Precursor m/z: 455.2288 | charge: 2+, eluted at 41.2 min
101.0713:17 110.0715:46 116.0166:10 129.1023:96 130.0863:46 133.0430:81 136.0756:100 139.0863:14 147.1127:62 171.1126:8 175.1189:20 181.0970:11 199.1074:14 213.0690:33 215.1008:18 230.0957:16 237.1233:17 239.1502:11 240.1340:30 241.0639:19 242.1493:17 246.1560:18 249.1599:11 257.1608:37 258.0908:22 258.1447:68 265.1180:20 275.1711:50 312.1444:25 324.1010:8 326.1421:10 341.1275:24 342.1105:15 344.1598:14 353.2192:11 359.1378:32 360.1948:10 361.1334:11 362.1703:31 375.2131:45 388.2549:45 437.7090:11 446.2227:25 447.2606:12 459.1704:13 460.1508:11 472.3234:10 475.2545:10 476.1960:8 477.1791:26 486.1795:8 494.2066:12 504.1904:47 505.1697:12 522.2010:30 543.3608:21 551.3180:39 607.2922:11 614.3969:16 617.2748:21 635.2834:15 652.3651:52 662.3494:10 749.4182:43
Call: C[Carbamidomethyl]PTYIQK
Reliability: 99%
Molecular formula: C40H64N10O12S; Matched intensity: 71%; Order not shown by the fragments: none
Fragment ions:
101.0713 17 Q immonium
110.0715 46 ?
116.0166 10 ?
129.1023 96 y1-H2O
130.0863 46 y1-NH3
133.0430 81 a1
136.0756 100 Y immonium
139.0863 14 ?
147.1127 62 y1
171.1126 8 internal PT-CO
175.1189 20 ?
181.0970 11 internal PT-H2O
199.1074 14 internal PT
213.0690 33 ?
215.1008 18 ?
230.0957 16 a2
237.1233 17 internal TY-CO
239.1502 11 ?
240.1340 30 ?
241.0639 19 ?
242.1493 17 internal IQ
246.1560 18 ?
249.1599 11 ?
257.1608 37 y2-H2O
258.0908 22 b2
258.1447 68 y2-NH3
265.1180 20 internal TY
275.1711 50 y2
312.1444 25 ?
324.1010 8 ?
326.1421 10 ?
341.1275 24 b3-H2O
342.1105 15 ?
344.1598 14 internal PTY-H2O
353.2192 11 ?
359.1378 32 b3
360.1948 10 ?
361.1334 11 ?
362.1703 31 internal PTY
375.2131 45 y6++
388.2549 45 y3
437.7090 11 ?
446.2227 25 precursor-H2O++
447.2606 12 ?
459.1704 13 ?
460.1508 11 ?
472.3234 10 ?
475.2545 10 internal PTYI
476.1960 8 ?
477.1791 26 ?
486.1795 8 ?
494.2066 12 a4
504.1904 47 b4-H2O
505.1697 12 ?
522.2010 30 b4
543.3608 21 ?
551.3180 39 y4
607.2922 11 a5
614.3969 16 ?
617.2748 21 b5-H2O
635.2834 15 b5
652.3651 52 y5
662.3494 10 ?
749.4182 43 y6

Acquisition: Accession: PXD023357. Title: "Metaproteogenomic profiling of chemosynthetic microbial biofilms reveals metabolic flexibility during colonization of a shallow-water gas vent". Sample details: organism: microbial mat metagenome (Epsilon- and Gammaproteobacteria); material: filamentous microbial biofilm; setting: shallow-water marine gas vent, about 3 m depth; extract: total protein, Laemmli buffer and urea, in-gel trypsin digest; method: label-free nanoLC-MS/MS, C18, Q Exactive HF, data-dependent acquisition. Digestion of the proteins employed trypsin.